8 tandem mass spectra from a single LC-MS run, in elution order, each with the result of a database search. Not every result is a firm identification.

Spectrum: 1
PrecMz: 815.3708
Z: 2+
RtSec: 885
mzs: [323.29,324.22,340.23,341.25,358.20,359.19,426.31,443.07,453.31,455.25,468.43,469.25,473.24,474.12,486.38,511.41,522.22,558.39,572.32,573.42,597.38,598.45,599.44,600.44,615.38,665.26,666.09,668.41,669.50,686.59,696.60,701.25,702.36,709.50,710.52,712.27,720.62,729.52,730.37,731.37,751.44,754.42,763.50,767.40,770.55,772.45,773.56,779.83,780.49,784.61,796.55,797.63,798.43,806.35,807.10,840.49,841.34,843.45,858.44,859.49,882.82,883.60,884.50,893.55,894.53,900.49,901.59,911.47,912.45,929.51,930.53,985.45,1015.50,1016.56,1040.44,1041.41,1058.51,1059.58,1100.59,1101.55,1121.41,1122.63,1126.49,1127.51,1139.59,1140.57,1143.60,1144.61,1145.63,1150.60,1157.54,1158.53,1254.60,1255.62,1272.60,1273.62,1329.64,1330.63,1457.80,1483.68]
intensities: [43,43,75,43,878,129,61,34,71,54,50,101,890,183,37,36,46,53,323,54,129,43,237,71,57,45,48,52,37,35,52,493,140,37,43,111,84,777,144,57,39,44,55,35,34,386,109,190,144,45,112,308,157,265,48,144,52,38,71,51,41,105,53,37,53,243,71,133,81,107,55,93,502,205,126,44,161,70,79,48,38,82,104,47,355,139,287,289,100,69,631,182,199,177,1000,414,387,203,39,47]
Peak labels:
m/z 1272.60: y11
m/z 473.24: y4
m/z 358.20: y3 or b5
m/z 729.52: y14 2+
m/z 1157.54: b12
m/z 1015.50: y9
m/z 701.25: y6
m/z 1273.62: y11 M+1
m/z 1329.64: y12
m/z 772.45: y7
m/z 1139.59: b12-H2O
m/z 572.32: y5
m/z 1144.61: y10
m/z 806.35: prec-H2O 2+
m/z 900.49: y8
m/z 1016.56: y9 M+1
m/z 1330.63: y12 M+1
m/z 1254.60: y11-H2O or b13-H2O
m/z 779.83: y15 2+
m/z 474.12: y4 M+1
m/z 1158.53: b12 M+1
m/z 1058.51: b11
m/z 730.37: b8
m/z 702.36: y6 M+1
m/z 1140.57: b12-H2O M+1
m/z 911.47: b10-H2O
m/z 597.38: b7-H2O
m/z 1040.44: b11-H2O
m/z 712.27: b8-H2O
m/z 773.56: y7 M+1
m/z 929.51: b10
m/z 1126.49: y10-H2O
m/z 469.25: b6-NH3
m/z 1145.63: y10 M+1
m/z 912.45: b10-H2O M+1
m/z 858.44: b9
m/z 901.59: y8 M+1
m/z 1059.58: b11 M+1
m/z 731.37: b8 M+1
m/z 615.38: b7
m/z 930.53: b10 M+1
m/z 455.25: y4-H2O
m/z 573.42: y5 M+1
m/z 1483.68: b15
m/z 754.42: y7-H2O
m/z 598.45: b7-H2O M+1
m/z 1457.80: y14
m/z 486.38: b6
Peptide: ATGAGQQ(deam)DQAEVDPNK
Estimated probability: 0.95
Modifications: deamidation on Q7; Calculated monoisotopic mass: 1628.7278 Da; Bond coverage: 12 of 15; Taxon: Bacillus subtilis; Measured neutral mass: 1628.727 Da

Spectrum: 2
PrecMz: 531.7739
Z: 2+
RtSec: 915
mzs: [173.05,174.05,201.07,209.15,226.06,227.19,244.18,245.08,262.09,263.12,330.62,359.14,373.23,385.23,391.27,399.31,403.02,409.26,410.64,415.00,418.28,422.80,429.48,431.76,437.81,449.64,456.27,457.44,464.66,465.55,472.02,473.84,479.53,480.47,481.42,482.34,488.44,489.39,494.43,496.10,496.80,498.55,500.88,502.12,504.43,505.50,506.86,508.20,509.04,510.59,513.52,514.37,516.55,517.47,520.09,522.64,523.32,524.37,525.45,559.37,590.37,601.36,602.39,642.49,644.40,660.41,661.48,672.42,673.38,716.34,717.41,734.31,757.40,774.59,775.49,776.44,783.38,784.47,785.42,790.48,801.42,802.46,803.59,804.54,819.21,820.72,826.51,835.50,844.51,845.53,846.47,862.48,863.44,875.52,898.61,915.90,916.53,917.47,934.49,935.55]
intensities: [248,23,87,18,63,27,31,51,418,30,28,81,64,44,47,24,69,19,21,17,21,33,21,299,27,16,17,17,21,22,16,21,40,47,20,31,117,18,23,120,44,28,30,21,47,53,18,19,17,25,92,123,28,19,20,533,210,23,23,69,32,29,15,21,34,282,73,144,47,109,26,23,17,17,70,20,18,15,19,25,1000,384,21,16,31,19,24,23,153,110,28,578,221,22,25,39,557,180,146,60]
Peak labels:
m/z 801.42: b7
m/z 862.48: y7
m/z 916.53: b8
m/z 522.64: prec-H2O 2+
m/z 262.09: y2
m/z 802.46: b7 M+1
m/z 431.76: y7 2+
m/z 660.41: y5
m/z 173.05: a2
m/z 863.44: y7 M+1
m/z 917.47: b8 M+1
m/z 844.51: y7-H2O
m/z 672.42: b6
m/z 488.44: y8 2+
m/z 201.07: b2
m/z 661.48: y5 M+1
m/z 775.49: y6
m/z 559.37: b5
m/z 373.23: y3-H2O
m/z 391.27: y3
m/z 673.38: b6 M+1
m/z 385.23: b4-H2O
m/z 644.40: a6
m/z 642.49: y5-H2O
m/z 776.44: y6 M+1
Peptide: SLSDRIEDK
Estimated probability: 0.99
Modifications: none; Calculated monoisotopic mass: 1061.5353 Da; Bond coverage: 8 of 8; Taxon: Bacillus subtilis; Measured neutral mass: 1061.533 Da

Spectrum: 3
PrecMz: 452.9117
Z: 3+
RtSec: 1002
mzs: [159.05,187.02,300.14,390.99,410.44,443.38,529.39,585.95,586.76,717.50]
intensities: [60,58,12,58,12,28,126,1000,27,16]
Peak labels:
m/z 585.95: y10 2+
m/z 529.39: y9 2+
m/z 159.05: a2
m/z 390.99: y10 3+
m/z 187.02: b2
m/z 300.14: b3
Peptide: SVIGRPEDQRVT
Estimated probability: 0.60
Alternatives: none of these (0.40)
Measured neutral mass: 1355.713 Da

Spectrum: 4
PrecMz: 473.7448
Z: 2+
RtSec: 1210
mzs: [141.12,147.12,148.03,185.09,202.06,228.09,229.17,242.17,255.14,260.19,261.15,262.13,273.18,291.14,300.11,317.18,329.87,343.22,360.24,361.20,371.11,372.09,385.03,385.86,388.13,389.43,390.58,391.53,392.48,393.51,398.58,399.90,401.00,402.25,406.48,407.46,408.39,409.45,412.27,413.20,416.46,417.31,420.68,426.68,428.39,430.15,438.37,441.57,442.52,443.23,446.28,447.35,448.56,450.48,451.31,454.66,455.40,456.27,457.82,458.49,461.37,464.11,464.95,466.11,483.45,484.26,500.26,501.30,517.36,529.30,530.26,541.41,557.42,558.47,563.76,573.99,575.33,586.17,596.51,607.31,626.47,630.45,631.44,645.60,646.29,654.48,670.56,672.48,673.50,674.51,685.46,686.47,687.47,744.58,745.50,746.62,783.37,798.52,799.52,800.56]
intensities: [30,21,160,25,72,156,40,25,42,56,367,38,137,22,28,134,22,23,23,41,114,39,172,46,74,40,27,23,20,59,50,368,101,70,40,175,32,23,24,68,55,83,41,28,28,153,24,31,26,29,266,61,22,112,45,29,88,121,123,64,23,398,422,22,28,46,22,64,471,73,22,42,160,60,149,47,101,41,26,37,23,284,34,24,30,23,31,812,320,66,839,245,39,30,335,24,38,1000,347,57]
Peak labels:
m/z 517.36: y5
m/z 464.95: prec-H2O 2+
m/z 745.50: y7
m/z 630.45: y6
m/z 446.28: y4
m/z 430.15: b4 or y8 2+
m/z 317.18: b3
m/z 202.06: b2
m/z 413.20: b4-NH3
m/z 501.30: b5
m/z 447.35: y4 M+1
m/z 260.19: y2
m/z 484.26: b5-NH3
m/z 783.37: b8-NH3
m/z 631.44: y6 M+1
m/z 300.11: b3-NH3
m/z 185.09: b2-NH3
m/z 412.27: b4-H2O
m/z 746.62: y7 M+1
m/z 147.12: y1
Peptide: SNDLAGEIK
Estimated probability: 0.99
Modifications: none; Calculated monoisotopic mass: 945.4767 Da; Bond coverage: 6 of 8; Taxon: Bacillus subtilis; Measured neutral mass: 945.475 Da

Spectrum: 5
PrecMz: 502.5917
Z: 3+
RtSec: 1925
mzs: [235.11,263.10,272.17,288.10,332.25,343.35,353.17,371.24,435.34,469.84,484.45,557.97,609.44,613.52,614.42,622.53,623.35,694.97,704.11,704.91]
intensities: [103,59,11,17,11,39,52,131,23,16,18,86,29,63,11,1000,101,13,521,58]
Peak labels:
m/z 622.53: y10 2+
m/z 704.11: y11 2+
m/z 235.11: a2
m/z 557.97: y9 2+
m/z 613.52: y10-H2O 2+
m/z 263.10: b2
m/z 343.35: y3-H2O
m/z 609.44: y5
Peptide: VYEDRSFTFITK
Estimated probability: 0.90
Modifications: none; Calculated monoisotopic mass: 1504.7562 Da; Bond coverage: 4 of 11; Taxon: Bacillus subtilis; Measured neutral mass: 1504.753 Da

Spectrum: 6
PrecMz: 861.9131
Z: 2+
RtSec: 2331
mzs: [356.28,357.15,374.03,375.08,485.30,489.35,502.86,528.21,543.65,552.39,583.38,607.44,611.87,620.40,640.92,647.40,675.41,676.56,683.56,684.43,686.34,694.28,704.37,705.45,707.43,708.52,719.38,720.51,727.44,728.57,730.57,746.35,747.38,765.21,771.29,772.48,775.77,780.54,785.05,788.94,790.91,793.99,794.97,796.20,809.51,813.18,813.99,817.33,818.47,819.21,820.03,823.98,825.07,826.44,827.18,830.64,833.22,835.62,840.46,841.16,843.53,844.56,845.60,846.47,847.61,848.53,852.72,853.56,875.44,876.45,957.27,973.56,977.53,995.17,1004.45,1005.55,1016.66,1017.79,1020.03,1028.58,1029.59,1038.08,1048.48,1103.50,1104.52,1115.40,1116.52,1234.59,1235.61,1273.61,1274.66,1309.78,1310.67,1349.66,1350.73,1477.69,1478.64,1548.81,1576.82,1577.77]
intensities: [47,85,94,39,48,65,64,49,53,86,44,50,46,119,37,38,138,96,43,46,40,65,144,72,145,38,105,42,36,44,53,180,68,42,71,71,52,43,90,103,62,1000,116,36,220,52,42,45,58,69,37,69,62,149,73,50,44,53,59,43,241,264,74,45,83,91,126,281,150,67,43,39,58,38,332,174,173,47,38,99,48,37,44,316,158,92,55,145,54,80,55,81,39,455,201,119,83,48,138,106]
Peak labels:
m/z 1349.66: b11
m/z 1004.45: b8
m/z 1103.50: b9
m/z 1350.73: b11 M+1
m/z 746.35: b6
m/z 1005.55: b8 M+1
m/z 1104.52: b9 M+1
m/z 875.44: b7
m/z 1234.59: b10
m/z 675.41: b5
m/z 1576.82: b13
m/z 620.40: y5
m/z 1477.69: b12
m/z 1577.77: b13 M+1
m/z 719.38: y6
m/z 788.94: b13 2+
m/z 848.53: y7
m/z 552.39: b9 2+
m/z 1478.64: b12 M+1
m/z 1309.78: y11
m/z 747.38: b6 M+1
m/z 876.45: b7 M+1
m/z 489.35: y4
m/z 977.53: y8
m/z 1235.61: b10 M+1
m/z 528.21: b4
m/z 356.28: y3-H2O
m/z 1048.48: y9
m/z 720.51: y6 M+1
m/z 1310.67: y11 M+1
m/z 647.40: a5
Peptide: RQENFAEEVMN(deam)QVK
Estimated probability: 0.98
Modifications: deamidation on N11; Calculated monoisotopic mass: 1721.8043 Da; Bond coverage: 11 of 13; Taxon: Bacillus subtilis; Measured neutral mass: 1721.812 Da

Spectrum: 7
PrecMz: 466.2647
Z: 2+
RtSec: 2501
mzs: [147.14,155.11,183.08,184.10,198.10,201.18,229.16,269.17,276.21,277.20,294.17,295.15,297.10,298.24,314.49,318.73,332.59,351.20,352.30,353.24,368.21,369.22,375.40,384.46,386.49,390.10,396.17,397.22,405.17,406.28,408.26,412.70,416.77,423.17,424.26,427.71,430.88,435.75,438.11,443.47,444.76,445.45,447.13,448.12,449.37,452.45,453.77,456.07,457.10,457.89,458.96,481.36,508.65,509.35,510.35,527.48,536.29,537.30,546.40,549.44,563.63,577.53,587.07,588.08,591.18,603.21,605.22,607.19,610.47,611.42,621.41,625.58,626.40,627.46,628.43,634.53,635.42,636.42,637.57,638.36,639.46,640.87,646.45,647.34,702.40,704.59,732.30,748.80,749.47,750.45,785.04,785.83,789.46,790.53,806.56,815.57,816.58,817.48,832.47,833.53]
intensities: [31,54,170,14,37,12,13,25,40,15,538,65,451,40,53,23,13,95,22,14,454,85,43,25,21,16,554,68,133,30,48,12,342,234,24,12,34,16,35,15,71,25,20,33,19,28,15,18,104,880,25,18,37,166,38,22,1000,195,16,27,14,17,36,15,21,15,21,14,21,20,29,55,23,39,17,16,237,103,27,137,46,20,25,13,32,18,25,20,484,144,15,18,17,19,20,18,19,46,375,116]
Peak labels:
m/z 536.29: y4
m/z 396.17: b4
m/z 294.17: y2
m/z 749.47: y6
m/z 297.10: b3
m/z 635.42: y5
m/z 423.17: y3
m/z 537.30: y4 M+1
m/z 183.08: b2
m/z 509.35: b5
m/z 750.45: y6 M+1
m/z 638.36: b6
m/z 405.17: y3-H2O
m/z 457.10: prec-H2O 2+
m/z 636.42: y5 M+1
m/z 397.22: b4 M+1
m/z 155.11: a2
m/z 639.46: b6 M+1
m/z 276.21: y2-H2O
m/z 510.35: b5 M+1
m/z 147.14: y1
m/z 621.41: b6-NH3
m/z 269.17: a3
m/z 424.26: y3 M+1
Peptide: (+26)-VGNVIEFK
Estimated probability: 0.80
Alternatives: none of these (0.20)
Measured neutral mass: 930.515 Da

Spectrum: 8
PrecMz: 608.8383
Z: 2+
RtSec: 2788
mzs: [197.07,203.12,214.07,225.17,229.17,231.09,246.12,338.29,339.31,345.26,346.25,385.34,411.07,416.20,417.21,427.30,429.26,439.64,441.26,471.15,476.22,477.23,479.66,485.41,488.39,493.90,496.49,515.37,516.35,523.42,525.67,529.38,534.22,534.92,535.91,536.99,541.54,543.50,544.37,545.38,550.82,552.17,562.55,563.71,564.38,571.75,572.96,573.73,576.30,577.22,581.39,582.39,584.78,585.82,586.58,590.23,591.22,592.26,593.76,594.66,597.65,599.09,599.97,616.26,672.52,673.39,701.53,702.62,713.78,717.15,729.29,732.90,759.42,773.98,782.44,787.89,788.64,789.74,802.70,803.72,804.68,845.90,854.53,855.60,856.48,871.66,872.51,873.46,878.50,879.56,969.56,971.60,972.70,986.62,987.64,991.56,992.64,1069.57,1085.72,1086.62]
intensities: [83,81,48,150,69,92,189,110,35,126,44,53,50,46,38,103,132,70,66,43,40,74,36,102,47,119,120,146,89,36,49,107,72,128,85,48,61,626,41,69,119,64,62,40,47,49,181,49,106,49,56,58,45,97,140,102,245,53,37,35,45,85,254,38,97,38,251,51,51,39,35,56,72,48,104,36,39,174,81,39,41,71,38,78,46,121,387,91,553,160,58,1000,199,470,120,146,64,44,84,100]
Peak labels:
m/z 971.60: b9
m/z 543.50: y10 2+ or b10 2+
m/z 986.62: y9
m/z 872.51: b8
m/z 599.97: prec-H2O 2+
m/z 701.53: y6
m/z 972.70: b9 M+1
m/z 246.12: y2
m/z 345.26: y3
m/z 871.66: y8
m/z 987.64: y9 M+1
m/z 493.90: y9 2+
m/z 672.52: b6
m/z 231.09: b2
m/z 873.46: b8 M+1
m/z 1085.72: y10
m/z 203.12: a2
m/z 759.42: b7
m/z 229.17: y2-NH3
m/z 545.38: y5
m/z 969.56: y9-NH3
m/z 702.62: y6 M+1
m/z 346.25: b3
m/z 673.39: b6 M+1
Peptide: MVDGIRSLVNL
Estimated probability: 0.99
Modifications: none; Calculated monoisotopic mass: 1215.6645 Da; Bond coverage: 8 of 10; Taxon: Bacillus subtilis; Measured neutral mass: 1215.662 Da

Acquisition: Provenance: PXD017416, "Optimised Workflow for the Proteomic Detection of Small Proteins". The sample comes from Bacillus subtilis subsp. subtilis str. 168. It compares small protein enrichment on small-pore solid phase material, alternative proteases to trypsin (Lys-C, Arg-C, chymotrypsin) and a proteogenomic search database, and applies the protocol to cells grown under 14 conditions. The sample: strain: 168 trp+; material: cells (intracellular proteins); extract: Lys-C digest; method: LTQ Orbitrap Elite, CID. Protease: trypsin. Frag. method: CID. Fragment m/z values are accurate only to about 0.5.